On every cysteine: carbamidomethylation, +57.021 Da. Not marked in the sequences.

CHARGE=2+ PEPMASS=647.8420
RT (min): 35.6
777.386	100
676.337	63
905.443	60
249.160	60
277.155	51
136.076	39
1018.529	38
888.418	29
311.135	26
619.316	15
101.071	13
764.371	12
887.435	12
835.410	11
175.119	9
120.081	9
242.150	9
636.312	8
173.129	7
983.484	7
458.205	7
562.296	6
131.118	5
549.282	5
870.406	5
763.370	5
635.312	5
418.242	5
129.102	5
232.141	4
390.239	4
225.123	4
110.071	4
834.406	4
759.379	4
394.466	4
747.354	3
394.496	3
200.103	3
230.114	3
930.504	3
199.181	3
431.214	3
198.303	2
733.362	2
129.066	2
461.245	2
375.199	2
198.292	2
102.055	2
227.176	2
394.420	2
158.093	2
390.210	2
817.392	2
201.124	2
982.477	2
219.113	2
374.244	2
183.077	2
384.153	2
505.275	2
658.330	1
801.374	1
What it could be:
* YLIQTGGGSSVGR (99%)
Formula: C55H91N17O19
Calculated mass: 1293.6677 Da
Error: +1.3 ppm
Share of listed intensity explained: 75%
Bonds covered: 10 of 12
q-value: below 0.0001
Neutral mass: 1293.669 Da
Order not fixed by the main ion series: Y1-L2, S10-V11
Assignments:
m/z 777.386: y9
m/z 676.337: y8
m/z 905.443: y10
m/z 249.160: a2
m/z 277.155: b2
m/z 136.076: immonium Y
m/z 1018.529: y11
m/z 888.418: y10-NH3
m/z 619.316: y7
m/z 101.071: immonium Q
m/z 887.435: y10-H2O
m/z 175.119: y1
m/z 242.150: int IQ
m/z 562.296: y6
m/z 418.242: y4
m/z 232.141: y2
m/z 390.239: b3
m/z 759.379: y9-H2O
m/z 230.114: int QT
m/z 199.181: int LI-CO
m/z 227.176: int LI
m/z 158.093: y1-NH3
m/z 505.275: y5
m/z 658.330: y8-H2O

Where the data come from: The sample was prepared from Schistosoma mansoni. Experimental condition: material: esophageal fragment; time: adult, 45 days after mouse infection. For digestion, trypsin was used.